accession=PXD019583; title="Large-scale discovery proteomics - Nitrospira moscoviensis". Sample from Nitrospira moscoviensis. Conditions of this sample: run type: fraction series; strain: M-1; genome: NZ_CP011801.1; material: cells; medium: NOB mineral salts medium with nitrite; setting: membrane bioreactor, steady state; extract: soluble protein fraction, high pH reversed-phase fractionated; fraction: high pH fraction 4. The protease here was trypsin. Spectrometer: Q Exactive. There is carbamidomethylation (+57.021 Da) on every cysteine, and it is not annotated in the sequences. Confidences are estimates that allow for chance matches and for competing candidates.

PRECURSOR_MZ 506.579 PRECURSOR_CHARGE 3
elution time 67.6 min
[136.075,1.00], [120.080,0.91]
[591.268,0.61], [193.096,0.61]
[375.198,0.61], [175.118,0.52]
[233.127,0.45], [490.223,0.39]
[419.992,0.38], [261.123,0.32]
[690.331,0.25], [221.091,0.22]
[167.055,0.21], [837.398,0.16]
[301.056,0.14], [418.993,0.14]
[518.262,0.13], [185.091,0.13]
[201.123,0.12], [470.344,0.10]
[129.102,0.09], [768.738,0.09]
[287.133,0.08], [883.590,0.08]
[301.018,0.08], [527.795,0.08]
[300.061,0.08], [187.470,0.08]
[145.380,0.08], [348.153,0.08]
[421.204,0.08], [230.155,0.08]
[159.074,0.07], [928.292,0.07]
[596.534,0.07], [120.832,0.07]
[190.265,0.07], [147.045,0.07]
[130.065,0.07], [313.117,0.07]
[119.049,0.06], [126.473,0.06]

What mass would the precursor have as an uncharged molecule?
The m/z less the proton mass (1.00728), all multiplied by 3, is 1516.715 Da.

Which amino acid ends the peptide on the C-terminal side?
R, arginine.

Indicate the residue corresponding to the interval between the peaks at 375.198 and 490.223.
The residue matching the gap of 115.025 is asparagine (N) with deamidation, residue mass 115.027.

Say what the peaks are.
175.118 y1; 375.198 y3; 490.223 y4; 591.268 y5; 690.331 y6; 837.398 y7; 221.091 b2; 421.204 b4; 518.262 b5; 287.133 y2-NH3; 193.096 a2; 185.091 internal-SP; 201.123 internal-IS; 233.127 internal-PY-CO; 261.123 internal-PY; 348.153 internal-SPY; 120.080 imm F; 136.075 imm Y

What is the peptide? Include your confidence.
GYISPYFVTN(deam)AER
Conf.: 0.99

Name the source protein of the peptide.
Chaperonin GroEL (groEL, A0A0K2G9S5), residues 197 to 209.

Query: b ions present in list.
b2, b4 and b5.